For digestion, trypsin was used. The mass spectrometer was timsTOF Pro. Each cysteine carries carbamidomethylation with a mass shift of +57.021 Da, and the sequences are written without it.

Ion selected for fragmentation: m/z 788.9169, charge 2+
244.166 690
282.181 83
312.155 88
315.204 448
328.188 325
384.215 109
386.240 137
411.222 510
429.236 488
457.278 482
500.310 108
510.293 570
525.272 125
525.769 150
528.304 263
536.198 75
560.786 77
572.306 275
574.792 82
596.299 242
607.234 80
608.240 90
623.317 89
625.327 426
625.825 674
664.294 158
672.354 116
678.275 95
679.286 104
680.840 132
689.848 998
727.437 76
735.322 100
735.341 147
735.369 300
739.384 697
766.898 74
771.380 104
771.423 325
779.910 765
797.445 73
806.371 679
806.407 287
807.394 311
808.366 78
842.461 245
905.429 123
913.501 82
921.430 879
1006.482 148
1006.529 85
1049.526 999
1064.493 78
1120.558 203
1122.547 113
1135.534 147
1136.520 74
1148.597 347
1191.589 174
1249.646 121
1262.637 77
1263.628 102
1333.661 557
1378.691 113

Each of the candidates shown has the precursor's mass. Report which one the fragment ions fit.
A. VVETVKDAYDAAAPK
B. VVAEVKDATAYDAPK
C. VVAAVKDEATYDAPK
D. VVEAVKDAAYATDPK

VVETVKDAYDAAAPK, labeled A. Matches (b and y ions) = 27 for A, 8 for B, 7 for C and 8 for D.

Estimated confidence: very strong, 99%
Annotation: 244.166 y2 +PK, 315.204 y3 +A, 386.240 y4 +A, 457.278 y5 +A, 572.306 y6 +D, 735.369 y7 +Y, 806.407 y8 +A, 921.430 y9 +D, 1049.526 y10 +K, 525.272 y10^2+, 1148.597 y11 +V, 1249.646 y12 +T, 625.327 y12^2+, 1378.691 y13 +E, 689.848 y13^2+, 739.384 y14^2+ +V, 328.188 b3 +VVE, 429.236 b4 +T, 528.304 b5 +V, 771.423 b7 +KD, 842.461 b8 +A, 1120.558 b10 +YD, 560.786 b10^2+, 1191.589 b11 +A, 596.299 b11^2+, 1262.637 b12 +A, 1333.661 b13 +A, 680.840 y13-H2O^2+, 411.222 b4-H2O, 510.293 b5-H2O, 500.310 a5, 779.910 precursor-H2O^2+, 525.769 y10^2+ isotope